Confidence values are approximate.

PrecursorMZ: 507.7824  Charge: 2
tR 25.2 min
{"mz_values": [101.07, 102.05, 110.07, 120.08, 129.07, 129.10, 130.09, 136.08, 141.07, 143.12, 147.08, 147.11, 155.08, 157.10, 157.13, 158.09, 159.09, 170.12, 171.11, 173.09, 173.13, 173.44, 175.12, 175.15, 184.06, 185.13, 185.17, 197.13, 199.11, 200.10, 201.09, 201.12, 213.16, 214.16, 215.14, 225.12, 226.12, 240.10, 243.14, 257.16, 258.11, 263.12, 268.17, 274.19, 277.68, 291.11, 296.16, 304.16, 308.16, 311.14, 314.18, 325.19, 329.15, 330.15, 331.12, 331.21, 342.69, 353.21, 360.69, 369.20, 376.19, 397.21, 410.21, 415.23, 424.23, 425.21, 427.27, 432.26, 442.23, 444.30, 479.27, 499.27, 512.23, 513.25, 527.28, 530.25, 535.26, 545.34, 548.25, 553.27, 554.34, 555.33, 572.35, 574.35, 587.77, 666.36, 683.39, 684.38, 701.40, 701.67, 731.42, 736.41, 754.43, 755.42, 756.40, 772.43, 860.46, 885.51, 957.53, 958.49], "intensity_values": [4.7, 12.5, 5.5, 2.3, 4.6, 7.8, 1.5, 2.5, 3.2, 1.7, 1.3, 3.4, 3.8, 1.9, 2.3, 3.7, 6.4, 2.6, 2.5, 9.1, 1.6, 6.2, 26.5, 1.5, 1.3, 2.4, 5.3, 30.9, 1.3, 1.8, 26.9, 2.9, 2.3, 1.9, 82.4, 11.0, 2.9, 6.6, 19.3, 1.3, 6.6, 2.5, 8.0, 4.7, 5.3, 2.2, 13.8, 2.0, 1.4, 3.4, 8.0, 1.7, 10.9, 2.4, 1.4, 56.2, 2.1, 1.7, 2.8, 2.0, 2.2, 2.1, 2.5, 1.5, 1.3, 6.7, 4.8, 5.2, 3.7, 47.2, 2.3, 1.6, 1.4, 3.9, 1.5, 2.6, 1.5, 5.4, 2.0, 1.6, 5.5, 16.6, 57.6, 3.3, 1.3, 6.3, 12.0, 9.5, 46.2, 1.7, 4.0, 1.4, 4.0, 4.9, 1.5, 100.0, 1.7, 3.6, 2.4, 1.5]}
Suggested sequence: ELAEQLGVR (confidence 0.99)
PTMs: none | Theoretical neutral mass: 1013.5506 Da | Precursor mass error: -0.3 ppm | Matched intensity: 74% | Bond coverage: 7 of 8 | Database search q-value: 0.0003 | Protein match: tRNA-specific 2-thiouridylase MnmA 1 (mnmA1, Q8R5X3) | Location: 182-190 | Protein's organism: Fusobacterium nucleatum | Measured neutral mass: 1013.550 Da
Annotated peaks:
101.07: immonium Q
102.05: a1
129.10: internal GV-CO
143.12: internal LG-CO
157.10: internal GV
157.13: internal LA-CO
158.09: y1-NH3
171.11: internal LG
173.09: internal AE-CO
175.12: y1
185.13: internal LA
201.09: internal AE
215.14: a2
225.12: b2-H2O
240.10: internal EQ-H2O
243.14: b2
257.16: y2-NH3
258.11: internal EQ
274.19: y2
296.16: b3-H2O
311.14: internal AEQ-H2O
329.15: internal AEQ
331.21: y3
342.69: y6-NH3++
425.21: b4-H2O
427.27: y4-NH3
442.23: internal LAEQ
444.30: y4
499.27: precursor-NH3++
553.27: b5-H2O
555.33: y5-NH3
572.35: y5
683.39: y6-H2O
701.40: y6
754.43: y7-H2O
755.42: y7-NH3
772.43: y7

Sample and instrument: The sample was taken from Fusobacterium nucleatum subsp. nucleatum ATCC 23726. Conditions of this sample: strain: ATCC 23726. The peptides come from proteins digested with trypsin. Instrument used: Orbitrap Fusion. Fragmentation used: HCD.